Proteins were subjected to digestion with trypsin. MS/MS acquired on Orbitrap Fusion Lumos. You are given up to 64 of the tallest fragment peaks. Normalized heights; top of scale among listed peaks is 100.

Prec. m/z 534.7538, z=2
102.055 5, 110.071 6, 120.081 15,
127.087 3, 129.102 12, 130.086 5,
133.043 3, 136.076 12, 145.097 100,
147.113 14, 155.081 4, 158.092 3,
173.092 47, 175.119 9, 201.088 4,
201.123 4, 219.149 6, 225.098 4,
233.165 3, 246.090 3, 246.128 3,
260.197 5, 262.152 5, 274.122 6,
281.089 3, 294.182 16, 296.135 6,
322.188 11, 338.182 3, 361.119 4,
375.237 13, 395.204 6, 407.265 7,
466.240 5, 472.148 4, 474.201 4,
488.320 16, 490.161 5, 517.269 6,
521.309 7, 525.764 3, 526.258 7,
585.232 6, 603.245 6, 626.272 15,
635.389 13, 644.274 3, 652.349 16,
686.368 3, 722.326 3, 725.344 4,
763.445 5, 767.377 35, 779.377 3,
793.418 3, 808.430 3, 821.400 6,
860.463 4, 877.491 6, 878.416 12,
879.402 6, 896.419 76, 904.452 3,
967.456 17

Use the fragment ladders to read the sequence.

Neutral mass 1067.493 Da (precursor m/z 534.7538, 2+).

y ladder (C-terminus first), start = water + proton (19.018):
y1 147.113: +128.095 = K
y2 294.182: +147.069 = F
y3 407.265: +113.083 = L/I
y4 521.309: +114.044 = N
y5 652.349: +131.040 = M
y6 767.377: +115.028 = D
y7 896.419: +129.042 = E
y8 967.456: +71.037 = A
Intact peptide (MH+) less the final y ion: 101.04 = T

TAEDMNLFK, calculated mass 1067.496 Da, is the peptide that was matched. These steps cannot tell L from I.

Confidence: almost certain, 99%
Fragment annotation:
ion	m/z
Imm-E	102.055
Imm-F	120.081
y1-H2O	129.102
y1-NH3	130.086
a2	145.097
y1	147.113
b2-H2O	155.081
b2	173.092
int(AE)	201.088
int(MN)	246.090
y2	294.182
int(DMN)	361.119
y3	407.265
int(DMNL)	474.201
int(EDMN)	490.161
y4	521.309
y5	652.349
y6	767.377
y7-H2O	878.416
y7	896.419
y8	967.456